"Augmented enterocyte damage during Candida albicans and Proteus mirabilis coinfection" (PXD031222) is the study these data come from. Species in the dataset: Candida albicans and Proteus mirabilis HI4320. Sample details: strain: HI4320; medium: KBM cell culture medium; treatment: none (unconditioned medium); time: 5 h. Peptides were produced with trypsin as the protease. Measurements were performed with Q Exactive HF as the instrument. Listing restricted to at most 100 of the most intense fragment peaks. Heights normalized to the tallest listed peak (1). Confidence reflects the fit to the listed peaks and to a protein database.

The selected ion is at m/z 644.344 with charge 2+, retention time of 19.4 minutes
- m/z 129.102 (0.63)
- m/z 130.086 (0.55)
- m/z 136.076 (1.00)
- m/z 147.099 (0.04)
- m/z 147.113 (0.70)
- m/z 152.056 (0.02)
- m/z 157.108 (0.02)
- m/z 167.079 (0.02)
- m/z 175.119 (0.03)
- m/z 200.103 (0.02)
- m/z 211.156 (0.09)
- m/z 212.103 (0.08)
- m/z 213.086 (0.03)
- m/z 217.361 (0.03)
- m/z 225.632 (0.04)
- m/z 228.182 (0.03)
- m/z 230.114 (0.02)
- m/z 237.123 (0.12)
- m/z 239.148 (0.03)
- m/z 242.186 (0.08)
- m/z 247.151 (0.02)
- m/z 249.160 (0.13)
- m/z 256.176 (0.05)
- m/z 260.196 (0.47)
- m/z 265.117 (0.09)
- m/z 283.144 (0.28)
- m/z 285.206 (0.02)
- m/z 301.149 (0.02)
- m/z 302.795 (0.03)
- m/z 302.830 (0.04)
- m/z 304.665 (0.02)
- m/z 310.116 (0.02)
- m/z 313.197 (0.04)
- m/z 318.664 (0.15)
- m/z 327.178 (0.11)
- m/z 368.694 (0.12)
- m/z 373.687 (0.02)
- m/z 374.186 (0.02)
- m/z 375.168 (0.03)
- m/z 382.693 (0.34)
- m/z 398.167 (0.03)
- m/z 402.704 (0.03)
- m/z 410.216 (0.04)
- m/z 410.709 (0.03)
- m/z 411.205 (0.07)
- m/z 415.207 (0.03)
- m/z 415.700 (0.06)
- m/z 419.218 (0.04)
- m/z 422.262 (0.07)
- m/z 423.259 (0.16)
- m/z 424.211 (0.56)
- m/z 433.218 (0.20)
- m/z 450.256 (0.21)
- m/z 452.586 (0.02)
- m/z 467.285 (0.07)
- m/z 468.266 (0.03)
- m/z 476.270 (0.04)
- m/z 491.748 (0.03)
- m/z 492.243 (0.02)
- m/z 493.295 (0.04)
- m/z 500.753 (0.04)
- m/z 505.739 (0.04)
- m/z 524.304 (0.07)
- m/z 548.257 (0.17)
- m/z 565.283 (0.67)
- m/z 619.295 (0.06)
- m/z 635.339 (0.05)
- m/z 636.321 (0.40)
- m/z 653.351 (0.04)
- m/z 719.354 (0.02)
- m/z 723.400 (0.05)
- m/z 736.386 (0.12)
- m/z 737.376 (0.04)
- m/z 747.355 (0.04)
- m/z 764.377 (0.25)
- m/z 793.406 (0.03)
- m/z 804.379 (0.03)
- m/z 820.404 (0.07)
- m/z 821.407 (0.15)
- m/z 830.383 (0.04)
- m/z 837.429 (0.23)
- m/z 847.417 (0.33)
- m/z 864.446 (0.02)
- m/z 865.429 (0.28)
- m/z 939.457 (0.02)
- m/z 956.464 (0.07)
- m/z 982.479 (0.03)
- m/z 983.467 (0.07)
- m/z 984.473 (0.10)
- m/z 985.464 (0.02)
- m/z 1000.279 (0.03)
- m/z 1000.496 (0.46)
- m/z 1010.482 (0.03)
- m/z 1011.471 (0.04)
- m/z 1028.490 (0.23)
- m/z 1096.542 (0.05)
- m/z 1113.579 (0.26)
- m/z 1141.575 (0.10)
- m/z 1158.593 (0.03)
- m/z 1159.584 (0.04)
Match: RVGHDAQTYLK [high]
Chemical formula: C56H90N18O17 | Bond coverage: 9 of 10 | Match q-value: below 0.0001 | Protein match: tRNA/rRNA methyltransferase (PMI0401, B4EUY2) | Organism: Proteus mirabilis | Measured neutral mass: 1286.673 Da
Annotation: 136.076 imm(Y) | 147.113 y(1) | 565.283 b(5) | 129.102 y(1)-H2O | 424.211 b(8)-H2O++ | 130.086 y(1)-NH3 | 260.196 y(2) | 1000.496 a(9) | 636.321 b(6) | 382.693 b(7)++ | 847.417 b(8)-H2O | 283.144 b(5)++ | 865.429 b(8) | 1113.579 a(10) | 764.377 b(7) | 1028.490 b(9) | 837.429 a(8) | 450.256 b(4) | 433.218 b(8)++ | 548.257 b(5)-NH3 | 423.259 y(3) | 821.407 y(7)-NH3 | 318.664 b(6)++ | 237.123 TY-CO internal | 736.386 a(7) | 1141.575 b(10) | 265.117 TY internal | 212.103 QT-H2O internal | 242.186 y(2)-H2O | 411.205 y(7)-NH3++ | 422.262 a(4) | 524.304 y(4) | 619.295 b(6)-NH3 | 723.400 y(6) | 635.339 p-H2O++ | 256.176 b(2) | 1011.471 b(9)-NH3 | 505.739 b(9)-H2O++ | 747.355 b(7)-NH3 | 313.197 b(3) | 228.182 a(2) | 410.709 y(7)-H2O++ | 1010.482 b(9)-H2O | 239.148 b(2)-NH3 | 301.149 AQT internal | 373.687 b(7)-H2O++ | 200.103 AQ internal | 285.206 a(3) | 230.114 QT internal | 310.116 GHD internal